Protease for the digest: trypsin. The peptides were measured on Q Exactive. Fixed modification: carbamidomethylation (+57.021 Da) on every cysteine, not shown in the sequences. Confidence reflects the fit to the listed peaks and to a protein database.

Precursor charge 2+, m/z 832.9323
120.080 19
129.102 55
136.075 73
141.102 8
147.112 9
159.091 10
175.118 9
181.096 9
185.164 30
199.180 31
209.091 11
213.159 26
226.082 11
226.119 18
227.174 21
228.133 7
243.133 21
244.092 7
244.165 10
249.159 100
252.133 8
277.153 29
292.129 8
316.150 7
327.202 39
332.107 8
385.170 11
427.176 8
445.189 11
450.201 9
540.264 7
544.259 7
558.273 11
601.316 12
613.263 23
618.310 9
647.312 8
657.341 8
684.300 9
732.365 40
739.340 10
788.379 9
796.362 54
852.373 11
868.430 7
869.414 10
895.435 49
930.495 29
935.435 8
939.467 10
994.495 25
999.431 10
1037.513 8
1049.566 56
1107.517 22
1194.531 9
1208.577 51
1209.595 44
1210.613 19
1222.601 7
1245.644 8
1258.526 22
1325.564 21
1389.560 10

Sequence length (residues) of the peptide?
Residues: 15.

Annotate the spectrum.
y1 = 147.11 | y2 = 244.17 | y6 = 739.34 | y7 = 796.36 | y8 = 895.44 | y9 = 994.50 | y11 = 1222.60 | b2 = 227.17 | b5 = 558.27 | y1-18 = 129.10 | y3-64 = 327.20 | y7-64 = 732.37 | y9-64 = 930.50 | y12-64 = 1245.64 | b5-18 = 540.26 | a2 = 199.18 | internal SDL = 316.15 | internal ESD = 332.11 | internal LESD = 445.19 | immonium Y = 136.08

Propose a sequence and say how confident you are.
ILESDLVVGGYQM[Oxidation]PK
Est. probability: 99%